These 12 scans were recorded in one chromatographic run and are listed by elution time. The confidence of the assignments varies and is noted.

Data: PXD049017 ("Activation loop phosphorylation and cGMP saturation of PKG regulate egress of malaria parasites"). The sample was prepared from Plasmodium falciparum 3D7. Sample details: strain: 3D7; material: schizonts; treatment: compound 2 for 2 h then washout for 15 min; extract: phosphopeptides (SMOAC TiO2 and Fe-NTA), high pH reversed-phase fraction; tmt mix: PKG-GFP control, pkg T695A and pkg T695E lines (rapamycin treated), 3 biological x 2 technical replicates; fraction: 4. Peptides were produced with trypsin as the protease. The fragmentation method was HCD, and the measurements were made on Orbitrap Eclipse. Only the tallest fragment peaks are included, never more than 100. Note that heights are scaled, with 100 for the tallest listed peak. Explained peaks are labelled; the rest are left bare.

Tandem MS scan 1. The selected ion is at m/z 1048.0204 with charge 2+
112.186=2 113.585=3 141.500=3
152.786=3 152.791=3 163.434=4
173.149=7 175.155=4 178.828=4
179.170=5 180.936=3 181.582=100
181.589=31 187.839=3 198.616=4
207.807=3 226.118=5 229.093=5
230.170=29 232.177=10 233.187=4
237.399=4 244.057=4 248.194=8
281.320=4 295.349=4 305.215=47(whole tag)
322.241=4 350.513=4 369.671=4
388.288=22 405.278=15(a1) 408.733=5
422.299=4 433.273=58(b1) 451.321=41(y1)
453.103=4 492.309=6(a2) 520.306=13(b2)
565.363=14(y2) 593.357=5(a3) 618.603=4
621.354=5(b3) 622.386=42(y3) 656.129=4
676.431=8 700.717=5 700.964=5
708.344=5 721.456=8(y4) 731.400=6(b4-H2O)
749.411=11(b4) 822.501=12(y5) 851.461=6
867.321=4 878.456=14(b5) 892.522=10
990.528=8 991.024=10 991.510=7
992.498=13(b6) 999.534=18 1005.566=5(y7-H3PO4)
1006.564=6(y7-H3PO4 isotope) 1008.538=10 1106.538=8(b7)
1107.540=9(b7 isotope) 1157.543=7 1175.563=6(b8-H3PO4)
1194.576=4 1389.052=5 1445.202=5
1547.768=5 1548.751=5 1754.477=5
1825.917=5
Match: [+304.2071]-QSTQENNS[+79.9663]TVGNK[+304.2071]
Probability: 99%
Formula: C70[13C]14H142N21[15N]4O34P
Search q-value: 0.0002
Protein's organism: Plasmodium falciparum

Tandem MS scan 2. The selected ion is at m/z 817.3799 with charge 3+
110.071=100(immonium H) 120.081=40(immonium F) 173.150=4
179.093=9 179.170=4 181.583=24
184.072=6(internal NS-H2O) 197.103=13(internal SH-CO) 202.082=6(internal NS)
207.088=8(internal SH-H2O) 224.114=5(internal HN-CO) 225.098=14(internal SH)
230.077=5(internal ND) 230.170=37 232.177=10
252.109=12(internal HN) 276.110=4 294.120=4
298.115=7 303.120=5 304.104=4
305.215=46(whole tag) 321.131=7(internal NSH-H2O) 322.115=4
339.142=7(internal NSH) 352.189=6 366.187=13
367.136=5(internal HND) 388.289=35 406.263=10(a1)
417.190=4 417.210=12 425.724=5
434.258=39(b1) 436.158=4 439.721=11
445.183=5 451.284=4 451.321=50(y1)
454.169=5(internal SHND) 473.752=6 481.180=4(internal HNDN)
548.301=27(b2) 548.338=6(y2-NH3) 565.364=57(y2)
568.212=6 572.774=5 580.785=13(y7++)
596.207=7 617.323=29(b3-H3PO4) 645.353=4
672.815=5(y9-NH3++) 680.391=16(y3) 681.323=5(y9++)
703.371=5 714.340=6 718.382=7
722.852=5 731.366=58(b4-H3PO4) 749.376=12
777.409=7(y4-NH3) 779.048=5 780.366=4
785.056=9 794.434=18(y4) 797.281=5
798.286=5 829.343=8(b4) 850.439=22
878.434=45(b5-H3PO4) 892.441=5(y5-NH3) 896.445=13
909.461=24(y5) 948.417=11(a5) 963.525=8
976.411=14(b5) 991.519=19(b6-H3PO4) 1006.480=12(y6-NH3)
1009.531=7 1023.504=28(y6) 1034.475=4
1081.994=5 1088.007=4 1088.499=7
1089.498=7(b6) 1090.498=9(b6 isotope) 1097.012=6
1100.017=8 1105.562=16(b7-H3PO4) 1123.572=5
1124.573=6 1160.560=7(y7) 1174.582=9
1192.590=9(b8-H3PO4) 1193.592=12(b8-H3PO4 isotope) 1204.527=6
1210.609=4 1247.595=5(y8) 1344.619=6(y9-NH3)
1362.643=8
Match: [+304.2071]-ENS[+79.9663]NFINSHNDNDNK[+304.2071]
Probability: 99%
Formula: C86[13C]14H155N26[15N]4O39P
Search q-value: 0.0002
Protein's organism: Plasmodium falciparum

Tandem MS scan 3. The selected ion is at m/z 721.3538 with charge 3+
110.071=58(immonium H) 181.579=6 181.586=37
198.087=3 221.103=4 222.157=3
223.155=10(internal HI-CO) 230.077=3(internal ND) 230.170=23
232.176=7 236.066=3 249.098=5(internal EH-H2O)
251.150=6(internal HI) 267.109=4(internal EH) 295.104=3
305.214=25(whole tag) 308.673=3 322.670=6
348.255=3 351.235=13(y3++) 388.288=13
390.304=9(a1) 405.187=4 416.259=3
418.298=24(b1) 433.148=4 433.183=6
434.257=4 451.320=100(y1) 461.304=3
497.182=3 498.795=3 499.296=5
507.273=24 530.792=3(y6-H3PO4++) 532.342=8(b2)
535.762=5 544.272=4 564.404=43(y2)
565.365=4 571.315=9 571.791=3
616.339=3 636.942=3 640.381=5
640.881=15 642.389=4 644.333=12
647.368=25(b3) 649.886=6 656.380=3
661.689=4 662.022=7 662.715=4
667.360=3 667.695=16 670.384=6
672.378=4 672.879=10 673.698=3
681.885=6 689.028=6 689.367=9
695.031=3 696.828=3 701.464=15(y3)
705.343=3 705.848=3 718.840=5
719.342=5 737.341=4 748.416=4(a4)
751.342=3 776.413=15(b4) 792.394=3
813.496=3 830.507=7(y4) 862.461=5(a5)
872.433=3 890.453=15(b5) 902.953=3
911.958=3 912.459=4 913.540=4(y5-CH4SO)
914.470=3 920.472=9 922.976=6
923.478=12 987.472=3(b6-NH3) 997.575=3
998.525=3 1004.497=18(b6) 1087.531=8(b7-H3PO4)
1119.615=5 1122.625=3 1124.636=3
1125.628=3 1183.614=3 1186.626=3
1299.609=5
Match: [+304.2071]-INDENNT[+79.9663]M[+15.9949]EHIK[+304.2071]
Probability: 99%
Formula: C75[13C]14H147N20[15N]4O33PS
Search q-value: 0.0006
Protein's organism: Plasmodium falciparum

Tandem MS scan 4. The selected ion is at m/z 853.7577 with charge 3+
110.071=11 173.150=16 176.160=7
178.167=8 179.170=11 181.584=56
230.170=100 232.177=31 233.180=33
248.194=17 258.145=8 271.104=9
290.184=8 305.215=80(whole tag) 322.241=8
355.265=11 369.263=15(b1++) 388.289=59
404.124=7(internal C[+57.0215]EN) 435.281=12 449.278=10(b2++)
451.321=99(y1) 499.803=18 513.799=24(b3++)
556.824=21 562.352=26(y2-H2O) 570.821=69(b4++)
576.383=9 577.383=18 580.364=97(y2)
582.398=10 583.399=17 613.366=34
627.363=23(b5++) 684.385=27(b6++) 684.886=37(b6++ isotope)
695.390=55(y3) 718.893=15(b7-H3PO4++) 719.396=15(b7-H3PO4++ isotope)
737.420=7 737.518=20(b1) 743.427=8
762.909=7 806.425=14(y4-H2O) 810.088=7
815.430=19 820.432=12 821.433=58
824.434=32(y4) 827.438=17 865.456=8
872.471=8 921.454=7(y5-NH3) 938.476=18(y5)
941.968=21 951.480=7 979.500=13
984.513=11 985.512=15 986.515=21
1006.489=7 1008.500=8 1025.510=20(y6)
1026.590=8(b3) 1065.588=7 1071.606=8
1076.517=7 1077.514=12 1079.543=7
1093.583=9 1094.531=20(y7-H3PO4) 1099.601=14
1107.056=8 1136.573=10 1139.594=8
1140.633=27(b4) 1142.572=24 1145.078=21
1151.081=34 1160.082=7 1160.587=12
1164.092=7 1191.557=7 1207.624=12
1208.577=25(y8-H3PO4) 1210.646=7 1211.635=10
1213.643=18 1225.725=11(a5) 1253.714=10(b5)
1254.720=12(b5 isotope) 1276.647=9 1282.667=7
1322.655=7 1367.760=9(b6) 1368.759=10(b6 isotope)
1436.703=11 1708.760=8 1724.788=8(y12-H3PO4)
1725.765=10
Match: [+304.2071]-K[+304.2071]C[+57.0215]ENINS[+79.9663]SNEDEK[+304.2071]
Probability: 98%
Formula: C84[13C]21H175N22[15N]6O40PS
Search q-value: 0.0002
Protein's organism: Plasmodium falciparum

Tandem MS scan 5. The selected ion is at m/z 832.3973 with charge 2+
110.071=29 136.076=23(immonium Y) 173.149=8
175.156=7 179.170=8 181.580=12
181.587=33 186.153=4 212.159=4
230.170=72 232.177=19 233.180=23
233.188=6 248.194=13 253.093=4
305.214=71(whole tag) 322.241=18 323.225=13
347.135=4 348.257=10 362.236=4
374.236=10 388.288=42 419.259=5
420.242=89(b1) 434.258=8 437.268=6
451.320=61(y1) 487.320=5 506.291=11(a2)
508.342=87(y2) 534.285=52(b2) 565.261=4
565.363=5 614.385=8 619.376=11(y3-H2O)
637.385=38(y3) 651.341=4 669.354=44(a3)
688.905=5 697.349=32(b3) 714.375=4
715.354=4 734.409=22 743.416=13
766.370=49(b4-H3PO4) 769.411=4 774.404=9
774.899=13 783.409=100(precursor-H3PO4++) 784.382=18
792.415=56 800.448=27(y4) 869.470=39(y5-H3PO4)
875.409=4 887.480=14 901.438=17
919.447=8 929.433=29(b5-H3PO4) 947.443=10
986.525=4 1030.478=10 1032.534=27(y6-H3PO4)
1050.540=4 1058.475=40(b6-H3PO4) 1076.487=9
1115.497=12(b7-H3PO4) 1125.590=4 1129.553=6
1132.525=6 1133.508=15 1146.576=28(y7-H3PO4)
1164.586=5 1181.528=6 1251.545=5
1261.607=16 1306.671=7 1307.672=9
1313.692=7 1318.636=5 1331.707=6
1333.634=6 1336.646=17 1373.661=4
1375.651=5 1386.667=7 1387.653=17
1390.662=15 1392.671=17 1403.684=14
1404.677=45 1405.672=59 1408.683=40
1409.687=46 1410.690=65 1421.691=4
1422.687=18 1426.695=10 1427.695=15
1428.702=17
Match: [+304.2071]-DNYS[+79.9663]YEGK[+304.2071]
Probability: 99%
Formula: C58[13C]14H109N12[15N]4O26P
Protein's organism: Plasmodium falciparum

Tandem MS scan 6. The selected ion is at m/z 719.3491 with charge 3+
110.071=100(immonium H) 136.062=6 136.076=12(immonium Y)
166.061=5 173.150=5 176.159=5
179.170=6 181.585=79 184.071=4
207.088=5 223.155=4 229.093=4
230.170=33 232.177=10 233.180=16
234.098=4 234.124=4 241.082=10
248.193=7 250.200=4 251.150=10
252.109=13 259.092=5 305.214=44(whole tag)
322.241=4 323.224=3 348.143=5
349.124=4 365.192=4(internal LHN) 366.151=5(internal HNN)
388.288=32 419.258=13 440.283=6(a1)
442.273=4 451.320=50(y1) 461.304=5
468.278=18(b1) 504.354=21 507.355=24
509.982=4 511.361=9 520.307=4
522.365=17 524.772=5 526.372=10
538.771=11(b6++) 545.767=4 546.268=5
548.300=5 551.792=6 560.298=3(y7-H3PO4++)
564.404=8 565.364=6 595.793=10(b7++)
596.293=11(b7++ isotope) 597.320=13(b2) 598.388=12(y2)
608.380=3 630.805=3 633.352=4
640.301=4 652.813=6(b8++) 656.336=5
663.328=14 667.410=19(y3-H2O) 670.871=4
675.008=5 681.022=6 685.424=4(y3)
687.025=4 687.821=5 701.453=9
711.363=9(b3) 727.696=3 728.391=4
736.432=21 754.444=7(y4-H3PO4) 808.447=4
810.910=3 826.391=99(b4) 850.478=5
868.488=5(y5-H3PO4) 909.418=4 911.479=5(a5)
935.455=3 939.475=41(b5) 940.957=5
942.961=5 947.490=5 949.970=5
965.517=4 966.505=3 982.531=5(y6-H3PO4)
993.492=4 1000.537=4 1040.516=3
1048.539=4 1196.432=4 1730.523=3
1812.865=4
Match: [+304.2071]-YENDLHNNS[+79.9663]SFK[+304.2071]
Probability: 50%
Runners-up: [+304.2071]-YENDLHNNSS[+79.9663]FK[+304.2071] (confidence 45%)
Protein's organism: Plasmodium falciparum

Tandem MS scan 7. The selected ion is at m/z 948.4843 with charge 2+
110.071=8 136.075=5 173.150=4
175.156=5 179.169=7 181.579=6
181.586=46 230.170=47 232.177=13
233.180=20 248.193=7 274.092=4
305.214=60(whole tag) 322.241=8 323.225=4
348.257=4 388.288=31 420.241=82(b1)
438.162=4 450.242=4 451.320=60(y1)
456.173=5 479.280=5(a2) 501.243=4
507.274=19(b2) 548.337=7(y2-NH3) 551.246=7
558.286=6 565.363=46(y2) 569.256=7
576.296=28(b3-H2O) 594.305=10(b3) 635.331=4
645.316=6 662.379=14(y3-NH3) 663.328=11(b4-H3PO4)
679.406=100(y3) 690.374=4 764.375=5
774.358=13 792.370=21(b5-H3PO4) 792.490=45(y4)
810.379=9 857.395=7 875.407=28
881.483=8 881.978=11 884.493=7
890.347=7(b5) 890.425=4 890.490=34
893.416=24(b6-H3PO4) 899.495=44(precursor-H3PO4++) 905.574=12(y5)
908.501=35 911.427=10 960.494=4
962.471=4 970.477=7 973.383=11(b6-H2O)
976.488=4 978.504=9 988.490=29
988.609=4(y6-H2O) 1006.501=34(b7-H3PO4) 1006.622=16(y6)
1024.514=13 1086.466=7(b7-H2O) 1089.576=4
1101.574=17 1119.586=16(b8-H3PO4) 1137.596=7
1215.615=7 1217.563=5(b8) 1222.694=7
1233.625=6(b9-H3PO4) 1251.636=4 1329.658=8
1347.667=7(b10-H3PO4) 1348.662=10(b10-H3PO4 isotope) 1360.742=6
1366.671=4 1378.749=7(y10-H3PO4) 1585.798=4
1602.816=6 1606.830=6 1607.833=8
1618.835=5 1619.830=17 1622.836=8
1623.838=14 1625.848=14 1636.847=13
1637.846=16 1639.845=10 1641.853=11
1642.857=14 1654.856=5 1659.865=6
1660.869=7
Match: [+304.2071]-DSSS[+79.9663]ETLINNK[+304.2071]
Probability: 50%
Runners-up: [+304.2071]-DSS[+79.9663]SETLINNK[+304.2071] (confidence 50%)
Protein's organism: Plasmodium falciparum

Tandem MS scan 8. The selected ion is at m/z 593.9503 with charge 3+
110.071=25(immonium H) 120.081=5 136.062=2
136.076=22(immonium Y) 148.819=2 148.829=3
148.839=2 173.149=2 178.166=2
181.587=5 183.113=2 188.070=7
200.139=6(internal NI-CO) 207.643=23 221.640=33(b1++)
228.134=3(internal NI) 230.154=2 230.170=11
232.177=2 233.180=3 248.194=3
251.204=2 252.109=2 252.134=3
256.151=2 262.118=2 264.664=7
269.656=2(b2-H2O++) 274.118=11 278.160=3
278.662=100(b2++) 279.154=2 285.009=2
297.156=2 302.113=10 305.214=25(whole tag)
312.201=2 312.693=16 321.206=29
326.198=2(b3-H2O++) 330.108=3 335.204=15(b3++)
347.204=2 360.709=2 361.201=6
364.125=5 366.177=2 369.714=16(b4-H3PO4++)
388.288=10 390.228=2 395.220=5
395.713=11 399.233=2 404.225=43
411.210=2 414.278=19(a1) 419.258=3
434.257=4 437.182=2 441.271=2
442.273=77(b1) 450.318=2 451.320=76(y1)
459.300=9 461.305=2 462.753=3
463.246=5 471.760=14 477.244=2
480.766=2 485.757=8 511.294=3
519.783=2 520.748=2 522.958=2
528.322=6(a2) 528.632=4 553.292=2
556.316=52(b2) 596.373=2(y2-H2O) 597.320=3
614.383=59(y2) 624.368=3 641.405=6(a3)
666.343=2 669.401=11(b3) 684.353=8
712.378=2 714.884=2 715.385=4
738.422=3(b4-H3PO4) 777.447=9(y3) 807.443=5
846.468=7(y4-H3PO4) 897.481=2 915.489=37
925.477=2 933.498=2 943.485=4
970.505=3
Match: [+304.2071]-HNIS[+79.9663]S[+79.9663]YYK[+304.2071]
Probability: 90%
Formula: C62[13C]14H118N14[15N]4O26P2
Protein's organism: Plasmodium falciparum

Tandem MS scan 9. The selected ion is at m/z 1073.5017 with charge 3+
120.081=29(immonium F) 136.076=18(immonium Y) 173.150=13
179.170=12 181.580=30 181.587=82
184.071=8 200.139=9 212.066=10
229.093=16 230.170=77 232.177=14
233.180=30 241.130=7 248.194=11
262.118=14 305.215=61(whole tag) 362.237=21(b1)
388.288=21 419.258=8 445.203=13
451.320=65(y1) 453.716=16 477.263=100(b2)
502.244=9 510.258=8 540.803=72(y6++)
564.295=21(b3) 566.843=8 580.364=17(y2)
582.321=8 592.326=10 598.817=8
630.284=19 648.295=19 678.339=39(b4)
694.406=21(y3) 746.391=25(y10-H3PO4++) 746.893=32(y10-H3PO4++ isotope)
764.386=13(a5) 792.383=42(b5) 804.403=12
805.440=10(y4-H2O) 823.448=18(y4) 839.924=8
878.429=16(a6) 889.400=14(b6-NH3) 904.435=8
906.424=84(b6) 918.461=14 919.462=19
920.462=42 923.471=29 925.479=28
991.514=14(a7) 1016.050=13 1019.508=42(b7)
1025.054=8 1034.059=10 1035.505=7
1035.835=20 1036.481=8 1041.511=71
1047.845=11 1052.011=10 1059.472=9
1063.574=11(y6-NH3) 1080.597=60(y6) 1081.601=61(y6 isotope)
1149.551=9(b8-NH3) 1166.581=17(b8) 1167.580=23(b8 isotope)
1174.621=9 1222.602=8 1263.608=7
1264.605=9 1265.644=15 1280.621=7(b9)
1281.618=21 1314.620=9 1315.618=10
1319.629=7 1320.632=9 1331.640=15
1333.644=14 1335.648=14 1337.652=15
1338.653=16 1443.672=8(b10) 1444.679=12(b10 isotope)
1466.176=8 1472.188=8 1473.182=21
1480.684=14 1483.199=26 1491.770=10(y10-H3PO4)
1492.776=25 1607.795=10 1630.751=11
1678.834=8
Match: [+304.2071]-GDSNNNLFNYADNLS[+79.9663]DTRENEK[+304.2071]
Probability: 98%
Formula: C119[13C]14H207N34[15N]4O52P
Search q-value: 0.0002
Protein's organism: Plasmodium falciparum

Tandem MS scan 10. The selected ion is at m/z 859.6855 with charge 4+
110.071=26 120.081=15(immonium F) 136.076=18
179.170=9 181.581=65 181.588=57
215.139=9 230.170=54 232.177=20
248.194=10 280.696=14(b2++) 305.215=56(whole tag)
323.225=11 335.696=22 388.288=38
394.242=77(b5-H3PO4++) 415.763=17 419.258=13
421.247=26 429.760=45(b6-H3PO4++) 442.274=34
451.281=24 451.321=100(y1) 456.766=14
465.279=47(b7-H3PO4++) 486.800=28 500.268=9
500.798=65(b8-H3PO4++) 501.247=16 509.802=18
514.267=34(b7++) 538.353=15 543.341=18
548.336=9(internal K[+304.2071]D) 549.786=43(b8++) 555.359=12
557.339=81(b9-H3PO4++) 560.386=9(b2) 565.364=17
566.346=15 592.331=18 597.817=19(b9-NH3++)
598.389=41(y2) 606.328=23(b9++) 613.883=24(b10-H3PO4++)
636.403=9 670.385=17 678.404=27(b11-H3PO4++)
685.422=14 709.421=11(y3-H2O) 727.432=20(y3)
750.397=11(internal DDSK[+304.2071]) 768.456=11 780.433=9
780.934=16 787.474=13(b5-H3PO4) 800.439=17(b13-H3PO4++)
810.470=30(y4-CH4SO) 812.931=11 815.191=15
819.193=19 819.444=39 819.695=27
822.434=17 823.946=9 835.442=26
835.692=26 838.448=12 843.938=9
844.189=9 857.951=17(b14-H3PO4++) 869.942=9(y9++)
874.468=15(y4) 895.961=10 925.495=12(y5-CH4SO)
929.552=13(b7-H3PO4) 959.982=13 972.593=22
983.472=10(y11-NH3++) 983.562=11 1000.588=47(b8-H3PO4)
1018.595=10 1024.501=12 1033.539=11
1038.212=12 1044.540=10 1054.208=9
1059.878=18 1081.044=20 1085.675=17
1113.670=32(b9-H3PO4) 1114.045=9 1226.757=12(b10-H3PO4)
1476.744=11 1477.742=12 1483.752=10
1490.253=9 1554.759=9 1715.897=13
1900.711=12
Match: [+304.2071]-VRSAS[+79.9663]AAAILEEDDSK[+304.2071]DDM[+15.9949]EFK[+304.2071]
Probability: 90%
Runners-up: [+304.2071]-VRS[+79.9663]ASAAAILEEDDSK[+304.2071]DDM[+15.9949]EFK[+304.2071] (confidence 10%)
Formula: C125[13C]21H239N30[15N]6O53PS
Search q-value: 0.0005
Protein's organism: Plasmodium falciparum

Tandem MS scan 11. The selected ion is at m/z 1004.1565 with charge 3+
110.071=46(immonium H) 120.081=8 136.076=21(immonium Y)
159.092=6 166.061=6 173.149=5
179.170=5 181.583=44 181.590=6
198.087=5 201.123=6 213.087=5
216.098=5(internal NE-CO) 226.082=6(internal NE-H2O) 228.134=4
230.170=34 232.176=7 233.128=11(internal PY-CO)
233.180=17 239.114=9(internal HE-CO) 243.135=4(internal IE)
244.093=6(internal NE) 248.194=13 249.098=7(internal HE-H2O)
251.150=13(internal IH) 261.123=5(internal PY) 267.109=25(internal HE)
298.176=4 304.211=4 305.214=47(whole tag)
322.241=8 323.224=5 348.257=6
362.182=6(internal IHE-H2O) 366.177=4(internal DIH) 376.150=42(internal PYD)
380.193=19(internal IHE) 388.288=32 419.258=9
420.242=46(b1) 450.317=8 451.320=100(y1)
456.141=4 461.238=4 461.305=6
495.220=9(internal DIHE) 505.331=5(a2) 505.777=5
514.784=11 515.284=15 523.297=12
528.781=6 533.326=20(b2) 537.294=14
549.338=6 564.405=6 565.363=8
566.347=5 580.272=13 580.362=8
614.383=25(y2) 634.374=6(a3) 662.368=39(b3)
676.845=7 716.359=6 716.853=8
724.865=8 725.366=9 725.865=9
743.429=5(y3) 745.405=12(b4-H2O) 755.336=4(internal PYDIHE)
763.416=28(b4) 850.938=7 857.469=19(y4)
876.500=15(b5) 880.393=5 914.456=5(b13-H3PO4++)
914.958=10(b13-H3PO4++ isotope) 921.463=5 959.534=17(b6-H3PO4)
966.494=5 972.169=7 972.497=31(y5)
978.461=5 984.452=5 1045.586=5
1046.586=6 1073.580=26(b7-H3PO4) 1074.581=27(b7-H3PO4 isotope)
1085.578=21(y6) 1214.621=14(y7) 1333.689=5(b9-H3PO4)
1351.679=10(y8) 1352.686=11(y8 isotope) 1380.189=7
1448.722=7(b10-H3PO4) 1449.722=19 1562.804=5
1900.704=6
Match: [+304.2071]-DIETLT[+79.9663]NPYDIHEIDNEYK[+304.2071]
Probability: 99%
Formula: C118[13C]14H203N26[15N]4O47P
Protein's organism: Plasmodium falciparum

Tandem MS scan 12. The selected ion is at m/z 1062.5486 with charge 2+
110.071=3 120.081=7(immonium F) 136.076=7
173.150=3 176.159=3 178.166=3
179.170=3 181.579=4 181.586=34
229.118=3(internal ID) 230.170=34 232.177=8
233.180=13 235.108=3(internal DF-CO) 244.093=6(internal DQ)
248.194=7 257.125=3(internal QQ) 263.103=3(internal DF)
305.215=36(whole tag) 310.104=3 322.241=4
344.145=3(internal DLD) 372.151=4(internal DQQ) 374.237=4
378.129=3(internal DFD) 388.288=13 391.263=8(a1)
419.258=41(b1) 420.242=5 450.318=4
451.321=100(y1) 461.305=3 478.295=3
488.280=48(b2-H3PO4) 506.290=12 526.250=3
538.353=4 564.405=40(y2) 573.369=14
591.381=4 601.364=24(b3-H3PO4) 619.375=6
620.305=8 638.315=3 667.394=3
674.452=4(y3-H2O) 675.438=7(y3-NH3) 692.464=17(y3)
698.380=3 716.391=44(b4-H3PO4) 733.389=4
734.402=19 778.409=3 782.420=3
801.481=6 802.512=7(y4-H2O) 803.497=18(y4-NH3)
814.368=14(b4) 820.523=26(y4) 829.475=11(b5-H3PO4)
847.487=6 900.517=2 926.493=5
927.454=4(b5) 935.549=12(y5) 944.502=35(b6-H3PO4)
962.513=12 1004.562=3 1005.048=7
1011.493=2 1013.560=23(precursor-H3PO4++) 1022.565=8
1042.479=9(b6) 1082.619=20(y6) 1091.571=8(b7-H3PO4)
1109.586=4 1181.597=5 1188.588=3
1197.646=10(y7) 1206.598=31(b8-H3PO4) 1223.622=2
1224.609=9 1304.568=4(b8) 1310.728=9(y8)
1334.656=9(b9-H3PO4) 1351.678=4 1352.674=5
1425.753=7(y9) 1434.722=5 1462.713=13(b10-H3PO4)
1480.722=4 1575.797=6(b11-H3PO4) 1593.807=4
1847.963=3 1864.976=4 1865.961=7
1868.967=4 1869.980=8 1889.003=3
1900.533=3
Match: [+304.2071]-NS[+79.9663]IDLDFDQQIK[+304.2071]
Probability: 99%
Formula: C78[13C]14H149N18[15N]4O32P
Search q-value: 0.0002
Protein's organism: Plasmodium falciparum